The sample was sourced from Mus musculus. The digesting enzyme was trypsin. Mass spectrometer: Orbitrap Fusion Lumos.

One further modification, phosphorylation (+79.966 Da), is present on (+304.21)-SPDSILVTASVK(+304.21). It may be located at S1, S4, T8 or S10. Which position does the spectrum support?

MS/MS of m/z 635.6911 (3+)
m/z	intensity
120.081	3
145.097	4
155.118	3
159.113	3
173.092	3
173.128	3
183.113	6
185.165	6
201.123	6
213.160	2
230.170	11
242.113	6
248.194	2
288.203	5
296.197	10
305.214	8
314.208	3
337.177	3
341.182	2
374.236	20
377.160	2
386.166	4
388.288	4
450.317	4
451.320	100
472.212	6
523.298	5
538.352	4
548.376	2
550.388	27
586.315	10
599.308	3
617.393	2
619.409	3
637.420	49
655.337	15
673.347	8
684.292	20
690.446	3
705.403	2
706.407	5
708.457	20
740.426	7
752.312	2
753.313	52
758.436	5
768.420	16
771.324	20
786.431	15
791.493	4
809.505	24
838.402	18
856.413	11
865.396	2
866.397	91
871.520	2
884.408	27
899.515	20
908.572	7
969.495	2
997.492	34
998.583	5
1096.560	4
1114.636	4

The modification sits at S1, so the peptide is (+304.21)-S(+79.97)PDSILVTASVK(+304.21). Fits S1, not S4: b1 at 472.212 and b3 at 684.292. A fit to y5 at 809.505, b5 at 884.408 and b6 at 997.492 is obtained with S1 and not with T8. With the modification on S1 there is a fit to y3 at 637.420, b5 at 884.408 and b6 at 997.492; with it on S10 there is not.

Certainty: 99%
Labelled peaks:
- internal-TA-CO, 145.097
- internal-TA, 173.092
- internal-SI-CO, 173.128
- internal-SI-H2O, 183.113
- internal-LV-CO, 185.165
- internal-SI, 201.123
- internal-LV, 213.160
- internal-SIL-H2O, 296.197
- cleaved tag, 305.214
- internal-SIL, 314.208
- y1, 451.320
- b1, 472.212
- y2, 550.388
- b3-H3PO4, 586.315
- y3-H2O, 619.409
- y3, 637.420
- b4-H3PO4, 673.347
- b3, 684.292
- y4-H2O, 690.446
- y4, 708.457
- b4-H2O, 753.313
- b4, 771.324
- b5-H3PO4, 786.431
- y5-H2O, 791.493
- y5, 809.505
- a5, 856.413
- b5-H2O, 866.397
- b5, 884.408
- b6-H3PO4, 899.515
- y6, 908.572
- a6, 969.495
- b6, 997.492
- b7-H3PO4, 998.583
- b7, 1096.560